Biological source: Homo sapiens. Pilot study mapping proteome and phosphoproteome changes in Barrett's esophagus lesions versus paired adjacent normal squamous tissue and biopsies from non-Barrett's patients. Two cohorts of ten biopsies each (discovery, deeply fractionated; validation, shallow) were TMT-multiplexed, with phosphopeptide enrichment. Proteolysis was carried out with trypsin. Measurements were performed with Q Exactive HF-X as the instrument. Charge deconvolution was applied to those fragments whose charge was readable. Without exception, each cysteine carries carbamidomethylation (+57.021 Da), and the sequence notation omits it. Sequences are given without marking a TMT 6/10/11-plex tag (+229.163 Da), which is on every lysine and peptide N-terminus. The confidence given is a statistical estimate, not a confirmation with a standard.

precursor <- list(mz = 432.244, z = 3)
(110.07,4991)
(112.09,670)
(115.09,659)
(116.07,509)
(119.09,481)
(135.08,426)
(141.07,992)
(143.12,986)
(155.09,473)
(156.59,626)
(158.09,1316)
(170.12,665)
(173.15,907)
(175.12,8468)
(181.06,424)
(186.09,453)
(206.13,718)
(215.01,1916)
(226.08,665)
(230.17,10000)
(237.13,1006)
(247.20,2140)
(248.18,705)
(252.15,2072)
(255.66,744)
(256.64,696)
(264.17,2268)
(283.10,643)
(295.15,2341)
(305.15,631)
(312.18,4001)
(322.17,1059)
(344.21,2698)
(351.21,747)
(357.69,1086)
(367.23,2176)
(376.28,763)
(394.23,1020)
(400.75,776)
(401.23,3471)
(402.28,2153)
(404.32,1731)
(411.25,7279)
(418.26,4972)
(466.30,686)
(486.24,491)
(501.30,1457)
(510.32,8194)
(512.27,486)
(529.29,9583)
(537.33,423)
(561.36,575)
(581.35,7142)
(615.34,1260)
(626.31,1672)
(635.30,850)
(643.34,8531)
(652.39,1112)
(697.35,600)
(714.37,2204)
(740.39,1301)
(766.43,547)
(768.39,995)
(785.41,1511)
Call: NGQNAAVVHR
Chance of being right: 99%
Chemical formula: C51[13C]4H92N19[15N]O16; Calculated monoisotopic mass: 1293.7105 Da; Explained intensity: 71%; Cleavages seen: 9 of 9; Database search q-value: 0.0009; Protein: Torsin-1A-interacting protein 1 (TOR1AIP1, Q5JTV8); Protein's organism: Homo sapiens
Assignments:
- imm. H, 110.07
- imm. R-NH3, 112.09
- y2++, 156.59
- y1-NH3+, 158.09
- y1+, 175.12
- int GQ, 186.09
- y3++, 206.13
- whole tag, 230.17
- int VH, 237.13
- y4++, 255.66
- y2-NH3+, 295.15
- y2+, 312.18
- b1+, 344.21
- b2+, 401.23
- y3+, 411.25
- a3+, 501.30
- y4+, 510.32
- b3-NH3+, 512.27
- b3+, 529.29
- y5+, 581.35
- a4+, 615.34
- b4-NH3+, 626.31
- b4+, 643.34
- y6+, 652.39
- b5-NH3+, 697.35
- b5+, 714.37
- y7+, 766.43
- b6-NH3+, 768.39
- b6+, 785.41